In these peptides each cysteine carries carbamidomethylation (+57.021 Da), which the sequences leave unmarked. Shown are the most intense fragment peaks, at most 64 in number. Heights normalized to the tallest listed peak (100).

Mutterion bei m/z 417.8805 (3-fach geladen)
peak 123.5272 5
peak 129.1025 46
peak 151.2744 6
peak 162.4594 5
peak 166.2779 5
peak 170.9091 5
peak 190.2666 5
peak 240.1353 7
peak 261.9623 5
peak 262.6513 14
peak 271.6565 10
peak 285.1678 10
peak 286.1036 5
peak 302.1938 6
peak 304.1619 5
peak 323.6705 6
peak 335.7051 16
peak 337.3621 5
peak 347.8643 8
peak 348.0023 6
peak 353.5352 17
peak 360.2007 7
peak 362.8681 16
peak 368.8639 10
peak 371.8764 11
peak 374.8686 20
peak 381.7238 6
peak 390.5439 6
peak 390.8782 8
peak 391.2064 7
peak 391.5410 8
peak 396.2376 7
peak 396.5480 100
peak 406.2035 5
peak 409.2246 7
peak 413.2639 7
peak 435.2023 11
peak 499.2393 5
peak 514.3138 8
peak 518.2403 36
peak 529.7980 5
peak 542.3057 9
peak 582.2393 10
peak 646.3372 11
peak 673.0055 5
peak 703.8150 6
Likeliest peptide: RQKEKM(ox)MRE, probability 95%
Chemical formula: C49H90N18O16S2; Precursor mass error: -2.1 ppm; Backbone bonds with an ion: 6 of 8; Species: Trichoplusia ni; Precursor neutral mass: 1250.620 Da
Peaks accounted for: 304.16 [y2]; 435.20 [y3]; 582.24 [y4]; 285.17 [b2]; 413.26 [b3]; 542.31 [b4]; 271.66 [b4^2]; 335.71 [b5^2]; 409.22 [b6^2]; 518.24 [y4-CH4SO]; 646.34 [y5-CH4SO]; 396.24 [b3-NH3]; 262.65 [b4-H2O^2]; 514.31 [a4]; 396.55 [precursor-CH4SO^3]

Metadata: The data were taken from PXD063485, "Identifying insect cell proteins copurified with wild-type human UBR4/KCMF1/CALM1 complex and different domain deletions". Sample origin: Trichoplusia ni. Proteins were proteolysed with Asp-N. Spectra from Orbitrap Exploris 480, fragmentation method HCD.